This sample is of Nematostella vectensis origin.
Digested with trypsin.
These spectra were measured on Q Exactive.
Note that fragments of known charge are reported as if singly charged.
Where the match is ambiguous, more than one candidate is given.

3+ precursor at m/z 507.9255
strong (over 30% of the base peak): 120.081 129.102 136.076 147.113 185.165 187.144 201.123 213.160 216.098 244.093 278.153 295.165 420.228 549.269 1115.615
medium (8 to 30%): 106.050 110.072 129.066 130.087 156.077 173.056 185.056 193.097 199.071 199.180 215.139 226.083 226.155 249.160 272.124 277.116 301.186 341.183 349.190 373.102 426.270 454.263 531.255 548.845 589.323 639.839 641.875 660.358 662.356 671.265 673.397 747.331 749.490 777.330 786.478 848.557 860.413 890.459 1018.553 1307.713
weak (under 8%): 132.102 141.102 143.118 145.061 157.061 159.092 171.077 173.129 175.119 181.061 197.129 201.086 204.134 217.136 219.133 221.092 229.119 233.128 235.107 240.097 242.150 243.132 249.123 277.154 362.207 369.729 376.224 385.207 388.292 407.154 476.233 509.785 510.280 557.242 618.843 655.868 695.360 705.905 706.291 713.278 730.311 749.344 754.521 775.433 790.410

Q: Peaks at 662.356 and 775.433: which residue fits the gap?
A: Gap 113.077: leucine or isoleucine (L/I), residue mass 113.084.

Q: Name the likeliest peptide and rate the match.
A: NEYPKDIIEAAMK (very high, 99%)

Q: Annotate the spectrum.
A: y(1) +K 147.113, y(2) +M 278.153, y(3) +A 349.190, y(4) +A 420.228, y(5) +E 549.269, y(6) +I 662.356, y(7) +I 775.433, y(8) +D 890.459, y(9) +K 1018.553, y(9) 2+ 509.785, y(10) +P 1115.615, y(11) 2+ +Y 639.839, b(2) +NE 244.093, b(3) +Y 407.154, b(6) +PKD 747.331, b(7) +I 860.413, y(1)-H2O 129.102, y(1)-NH3 130.087, y(5)-H2O 531.255, y(12)-H2O 2+ 695.360, b(2)-H2O 226.083, b(6)-NH3 730.311, a(2) 216.098, internal EAA 272.124, internal PKD 341.183, internal IEAA 385.207, internal PKDI 454.263, immonium Y 136.076

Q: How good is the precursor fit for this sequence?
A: A theoretical m/z of 507.9254 puts the error at +0.1 ppm.